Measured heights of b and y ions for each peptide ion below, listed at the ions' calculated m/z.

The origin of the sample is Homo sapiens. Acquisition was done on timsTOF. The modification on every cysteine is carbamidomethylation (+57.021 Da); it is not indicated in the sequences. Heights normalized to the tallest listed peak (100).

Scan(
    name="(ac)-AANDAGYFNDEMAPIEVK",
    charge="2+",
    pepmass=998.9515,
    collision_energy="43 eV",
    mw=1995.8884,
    MZ=[485.199,787.438,488.308,414.162,542.221,1292.619,1031.508,852.352,656.398,1512.704,375.224,705.284,585.361,1341.505,1145.551,1583.741],
    int=[100,78,62,57,52,52,50,45,41,39,39,35,31,31,17,17],
    annotation=["b5","y7","y4","b4","b6","y11","y9","b8","y6","y13","y3","b7","y5","b12","y10","y14"]
)

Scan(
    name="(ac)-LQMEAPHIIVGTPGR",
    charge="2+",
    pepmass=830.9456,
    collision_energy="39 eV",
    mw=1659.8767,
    MZ=[586.331,1377.731,1046.611,487.262,849.392,615.281,1174.629,699.415,329.193,284.160,415.201,812.499,949.558,1246.690,1117.648,962.476,544.244,1231.650,1332.698],
    int=[100,96,86,77,72,71,71,65,64,57,52,51,50,46,39,35,31,30,23],
    annotation=["y6","y13","y10","y5","b7","b5","b10","y7","y3","b2","b3","y8","y9","y12","y11","b8","b4","b11","b12"]
)

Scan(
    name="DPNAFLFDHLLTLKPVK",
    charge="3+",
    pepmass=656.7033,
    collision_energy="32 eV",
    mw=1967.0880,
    MZ=[712.437,785.971,821.490,878.511,911.629,398.167,655.895,685.461,545.235,327.130,584.413,692.848,1423.867,246.181,343.234,582.361,471.329,920.415,585.783,805.388,658.320,1163.715,529.241,798.545,1310.783,642.325,1170.558,524.847,1057.474],
    int=[100,96,83,70,62,62,51,43,36,35,32,30,21,21,21,20,19,19,17,16,13,13,12,12,12,11,11,11,9],
    annotation=["y12++","y13++","y14++","y15++","y8","b4","y11++","y6","b5","b3","y5","b12++","y12","y2","y3","y10++","y4","b8","b10++","b7","b6","y10","b9++","y7","y11","b11++","b10","y9++","b9"]
)

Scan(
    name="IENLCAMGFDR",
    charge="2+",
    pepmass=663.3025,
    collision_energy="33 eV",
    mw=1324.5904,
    MZ=[630.292,1083.471,696.313,357.177,625.276,470.261,856.344,290.146,969.428,494.236],
    int=[100,99,91,71,71,68,67,62,43,42],
    annotation=["b5","y9","y6","b3","y5","b4","y7","y2","y8","y4"]
)

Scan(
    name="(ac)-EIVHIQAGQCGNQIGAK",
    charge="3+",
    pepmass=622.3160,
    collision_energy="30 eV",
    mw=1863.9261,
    MZ=[687.378,424.208,445.740,521.272,589.785,618.296,488.237,381.711,1032.489,741.368,1103.526,218.150,275.171,344.193,516.314,762.414,417.229,675.317,384.213,509.769,552.267,890.473,975.468,1018.532,795.888,847.409,790.902,388.255,847.444,833.452,285.145,1235.584,1344.669,1178.562,634.356,630.357],
    int=[100,71,64,61,52,48,44,44,42,40,39,37,36,36,36,36,36,33,30,29,29,28,28,28,27,27,26,26,24,21,20,18,17,17,16,15],
    annotation=["y7","y8++","b8++","b4","b10++","b11++","y9++","b6++","y10","y14++","y11","y2","y3","y7++","y5","b6","b7++","b12++","b3","b9++","y11++","b8","y9","b9","b14++","y8","y15++","y4","y16++","b7","b2","b11","y13","b10","b5","y6"]
)

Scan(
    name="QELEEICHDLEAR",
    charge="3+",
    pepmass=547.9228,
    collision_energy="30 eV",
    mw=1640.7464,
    MZ=[571.767,603.310,450.703,636.288,488.283,740.369,370.688,757.351,500.235,258.108,507.245,520.229,902.392,742.362,692.830,375.199,371.193,1013.483,1142.526,1271.568,246.156,900.399,629.278],
    int=[100,76,68,65,42,38,34,29,27,25,25,25,25,24,22,22,21,20,19,16,16,14,8],
    annotation=["y9++","y5","y7++","y10++","y4","y6","y6++","y12++","b4","b2","y8++","b8++","b7","b6","y11++","y3","b3","y8","y9","y10","y2","y7","b5"]
)

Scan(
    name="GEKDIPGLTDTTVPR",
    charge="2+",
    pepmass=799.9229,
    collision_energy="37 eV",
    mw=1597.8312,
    MZ=[315.166,543.277,640.330,1056.568,430.193,959.516,697.352,1284.679,573.336,1127.558],
    int=[100,98,71,46,44,39,38,22,18,17],
    annotation=["b3","b5","b6","y10","b4","y9","b7","y12","y5","b11"]
)